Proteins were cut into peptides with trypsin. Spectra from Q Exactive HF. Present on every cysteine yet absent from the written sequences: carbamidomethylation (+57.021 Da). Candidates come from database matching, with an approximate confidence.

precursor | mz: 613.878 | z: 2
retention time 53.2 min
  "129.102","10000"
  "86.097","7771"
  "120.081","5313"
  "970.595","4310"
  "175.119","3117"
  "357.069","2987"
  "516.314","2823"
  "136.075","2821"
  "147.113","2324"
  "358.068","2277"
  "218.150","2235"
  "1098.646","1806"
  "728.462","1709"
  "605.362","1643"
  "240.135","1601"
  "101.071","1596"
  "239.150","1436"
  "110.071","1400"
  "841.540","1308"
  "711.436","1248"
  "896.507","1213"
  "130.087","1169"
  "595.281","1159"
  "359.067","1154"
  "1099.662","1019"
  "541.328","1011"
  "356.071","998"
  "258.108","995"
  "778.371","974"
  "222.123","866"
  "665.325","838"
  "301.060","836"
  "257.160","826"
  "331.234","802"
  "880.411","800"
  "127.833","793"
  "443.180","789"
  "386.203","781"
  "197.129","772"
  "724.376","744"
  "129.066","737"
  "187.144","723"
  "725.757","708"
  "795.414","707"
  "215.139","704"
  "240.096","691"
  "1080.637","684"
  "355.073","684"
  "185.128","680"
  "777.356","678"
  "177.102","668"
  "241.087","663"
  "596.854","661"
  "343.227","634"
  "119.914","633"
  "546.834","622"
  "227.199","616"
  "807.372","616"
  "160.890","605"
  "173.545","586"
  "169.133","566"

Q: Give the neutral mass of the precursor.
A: 1225.741 Da. Working: subtract the proton mass 1.00728 from the m/z, then multiply by 2.

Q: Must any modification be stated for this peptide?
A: None.

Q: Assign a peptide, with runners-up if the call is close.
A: KQELLVGQIAK (prob. 0.99)

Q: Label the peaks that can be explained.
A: y1-H2O (129.102), imm(L/I) (86.097), y9 (970.595), y5 (516.314), y1 (147.113), y2 (218.150), y10 (1098.646), y7 (728.462), p-NH3^2 (605.362), b2-NH3 (240.135), imm(Q) (101.071), b2-H2O (239.150), y8 (841.540), b6 (711.436), b8 (896.507), y1-NH3 (130.087), b2 (257.160), y3 (331.234), b3 (386.203), b10 (1080.637)